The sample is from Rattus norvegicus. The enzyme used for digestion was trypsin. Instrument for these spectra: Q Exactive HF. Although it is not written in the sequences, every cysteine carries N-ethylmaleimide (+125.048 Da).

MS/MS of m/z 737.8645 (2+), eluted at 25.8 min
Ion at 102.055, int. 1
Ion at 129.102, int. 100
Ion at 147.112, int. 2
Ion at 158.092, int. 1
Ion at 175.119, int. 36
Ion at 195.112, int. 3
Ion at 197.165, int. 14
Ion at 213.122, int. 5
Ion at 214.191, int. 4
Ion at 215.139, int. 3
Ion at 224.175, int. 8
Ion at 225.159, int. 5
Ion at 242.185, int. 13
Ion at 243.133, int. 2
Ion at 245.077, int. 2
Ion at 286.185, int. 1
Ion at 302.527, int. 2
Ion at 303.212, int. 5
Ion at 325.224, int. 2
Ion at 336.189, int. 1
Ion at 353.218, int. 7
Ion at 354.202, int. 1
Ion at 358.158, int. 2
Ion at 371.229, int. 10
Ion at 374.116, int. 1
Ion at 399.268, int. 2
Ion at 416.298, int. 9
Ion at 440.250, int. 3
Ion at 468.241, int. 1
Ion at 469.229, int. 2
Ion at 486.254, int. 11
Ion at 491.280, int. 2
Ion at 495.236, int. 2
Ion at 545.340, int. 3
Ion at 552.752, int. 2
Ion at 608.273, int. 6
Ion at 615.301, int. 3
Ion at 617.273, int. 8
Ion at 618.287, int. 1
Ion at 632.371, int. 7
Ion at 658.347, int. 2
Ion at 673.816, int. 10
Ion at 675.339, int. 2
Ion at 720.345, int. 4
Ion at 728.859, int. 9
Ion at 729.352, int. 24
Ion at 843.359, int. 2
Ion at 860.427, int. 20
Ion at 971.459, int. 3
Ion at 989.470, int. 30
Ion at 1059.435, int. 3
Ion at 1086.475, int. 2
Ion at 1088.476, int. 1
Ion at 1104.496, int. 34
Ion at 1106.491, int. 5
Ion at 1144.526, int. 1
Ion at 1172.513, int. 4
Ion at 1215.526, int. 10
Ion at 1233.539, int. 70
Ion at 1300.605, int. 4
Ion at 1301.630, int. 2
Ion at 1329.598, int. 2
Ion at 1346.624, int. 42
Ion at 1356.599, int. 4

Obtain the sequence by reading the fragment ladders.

The precursor m/z of 737.8645 at charge 2+ translates to a neutral mass of 1473.714 Da.

y ladder, starting at 19.018 for water plus a proton, read from the C-terminus:
y1 175.119: +156.101 = R
y2 303.212: +128.093 = K
y3 416.298: +113.086 = L/I
y4 545.340: +129.042 = E
y5 632.371: +87.031 = S
y6 860.427: +228.056 = C(+125.05)
y7 989.470: +129.043 = E
y8 1104.496: +115.026 = D
y9 1233.539: +129.043 = E
y10 1346.624: +113.085 = L/I
Difference between MH+ and the last y ion: 128.10 = K

b series, N-terminal end first, starting from the mass of a proton (1.007):
b2 242.185: +241.178 = maybe K + L/I; order not shown
b3 371.229: +129.044 = E
b4 486.254: +115.025 = D
b5 615.301: +129.047 = E
b6 843.359: +228.058 = C(+125.05)
b8 1059.435: +216.076 = maybe D + T, or E + S; order not shown
b9 1172.513: +113.078 = L/I
b10 1300.605: +128.092 = K
From the last b ion to the whole peptide (MH+ - H2O): 156.11 = R

The matching sequence is KLEDECSELKR, which has a calculated mass of 1473.713 Da. The masses do not tell L from I, so that choice is not read from the ladders.

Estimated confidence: 99%
Peak assignments: {"y9": 1233.539, "y10": 1346.624, "y1": 175.119, "y8": 1104.496, "y7": 989.470, "parent-NH3^2+": 729.352, "y6": 860.427, "b2": 242.185, "b4": 486.254, "y9-H2O": 1215.526, "b3": 371.229, "y10^2+": 673.816, "parent-H2O^2+": 728.859, "y3": 416.298, "y9^2+": 617.273, "b2-H2O": 224.175, "y5": 632.371, "b3-H2O": 353.218, "y9-H2O^2+": 608.273, "y2": 303.212, "b2-NH3": 225.159, "b9": 1172.513, "a2": 214.191, "b10": 1300.605, "y7-H2O": 971.459, "y4": 545.340, "b5": 615.301, "b8": 1059.435, "int(LE-CO)": 215.139, "int(LE)": 243.133, "y8^2+": 552.752, "b4-NH3": 469.229, "y10-NH3": 1329.598, "y3-NH3": 399.268, "y7^2+": 495.236, "int(LED)": 358.158, "int(ED)": 245.077, "b6": 843.359, "imm. E": 102.055, "int(EDE)": 374.116, "b3-NH3": 354.202, "y1-NH3": 158.092, "b4-H2O": 468.241, "y2-NH3": 286.185}